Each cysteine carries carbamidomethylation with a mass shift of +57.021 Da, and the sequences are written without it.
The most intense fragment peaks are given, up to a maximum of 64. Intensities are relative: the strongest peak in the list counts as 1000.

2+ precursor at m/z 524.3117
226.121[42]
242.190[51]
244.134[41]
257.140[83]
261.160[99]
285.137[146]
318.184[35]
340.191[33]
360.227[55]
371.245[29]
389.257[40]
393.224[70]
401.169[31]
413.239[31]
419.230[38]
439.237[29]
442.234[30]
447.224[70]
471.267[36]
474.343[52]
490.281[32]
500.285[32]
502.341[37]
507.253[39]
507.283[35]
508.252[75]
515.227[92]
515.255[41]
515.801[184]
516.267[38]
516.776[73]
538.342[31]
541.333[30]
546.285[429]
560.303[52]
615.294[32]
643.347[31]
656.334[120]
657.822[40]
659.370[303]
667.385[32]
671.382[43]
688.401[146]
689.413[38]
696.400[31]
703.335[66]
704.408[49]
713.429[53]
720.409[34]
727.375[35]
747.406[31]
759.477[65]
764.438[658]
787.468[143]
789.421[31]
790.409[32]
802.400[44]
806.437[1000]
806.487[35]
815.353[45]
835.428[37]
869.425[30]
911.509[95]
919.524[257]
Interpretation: KIFLGEVNK
ID confidence: confident, 99%
Not ruled out: n/a
Modified residues: none
Chemical formula: C49H82N12O13
Theoretical neutral mass: 1046.6124 Da
Precursor mass error: -3.4 ppm
Backbone bonds with an ion: 6 of 8
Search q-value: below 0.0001
Observed mass: 1046.609 Da
Ion assignments:
mz,ion
806.437,y7
546.285,y5
659.370,y6
919.524,y8
515.801,parent-NH3^2
688.401,b6
787.468,b7
261.160,y2
447.224,int(FLGE)
759.477,a7
360.227,y3
474.343,a4
242.190,b2
671.382,b6-NH3
389.257,b3
502.341,b4
789.421,y7-NH3
371.245,b3-H2O

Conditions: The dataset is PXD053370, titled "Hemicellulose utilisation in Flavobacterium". Sample from Flavobacterium sp. F52. Sample details: strain: DSM2064 (UW101); material: whole cells; medium: minimal A medium with xyloglucan. Digestion enzyme: trypsin. Instrument: Orbitrap Fusion.